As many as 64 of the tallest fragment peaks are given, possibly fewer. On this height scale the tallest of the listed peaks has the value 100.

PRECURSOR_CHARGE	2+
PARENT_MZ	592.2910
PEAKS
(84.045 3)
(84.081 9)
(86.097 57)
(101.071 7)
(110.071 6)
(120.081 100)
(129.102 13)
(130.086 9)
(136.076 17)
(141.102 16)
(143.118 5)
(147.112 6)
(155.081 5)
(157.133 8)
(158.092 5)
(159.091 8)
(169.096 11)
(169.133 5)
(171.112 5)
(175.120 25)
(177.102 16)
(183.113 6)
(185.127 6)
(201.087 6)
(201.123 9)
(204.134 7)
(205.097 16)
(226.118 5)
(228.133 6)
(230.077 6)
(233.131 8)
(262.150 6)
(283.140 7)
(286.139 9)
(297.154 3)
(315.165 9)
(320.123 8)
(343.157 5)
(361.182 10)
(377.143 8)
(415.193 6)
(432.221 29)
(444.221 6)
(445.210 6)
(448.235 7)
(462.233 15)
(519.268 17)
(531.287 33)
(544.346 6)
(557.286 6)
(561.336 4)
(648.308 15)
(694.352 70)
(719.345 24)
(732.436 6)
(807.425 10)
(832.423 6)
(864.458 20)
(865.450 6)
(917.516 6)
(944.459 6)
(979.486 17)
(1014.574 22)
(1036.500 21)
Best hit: FGDGLYVAGER
Chance of being right: 0.99
Formula: C53H78N14O17 | Calculated mass: 1182.5669 Da | Share of listed intensity explained: 60% | Backbone bonds with an ion: 9 of 10 | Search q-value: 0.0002 | Organism: Verticillium dahliae | Observed mass: 1182.567 Da | Cleavage: one end was not made by the enzyme
Peak identities: 175.12: y_1, 361.18: y_3, 432.22: y_4, 531.29: y_5, 694.35: y_6, 807.43: y_7, 864.46: y_8, 979.49: y_9, 1036.50: y_10, 205.10: b_2, 320.12: b_3, 377.14: b_4, 158.09: y_1-NH3, 415.19: y_4-NH3, 177.10: a_2, 143.12: internal GL-CO, 171.11: internal GL, 228.13: internal VAG, 230.08: internal GDG, 286.14: internal DGL, 84.05: immonium E-H2O, 86.10: immonium L/I, 120.08: immonium F, 136.08: immonium Y

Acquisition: The sample was sourced from Verticillium dahliae JR2. Recorded for this sample: strain: JR2; material: mycelium; medium: simulated xylem medium; time: 2 days; extract: GFP pull-down eluate. Peptides were generated by digestion with trypsin. Instrument of acquisition: Q Exactive HF. The peak lists were processed by MaxQuant, which moves fragments of known charge to their 1+ m/z.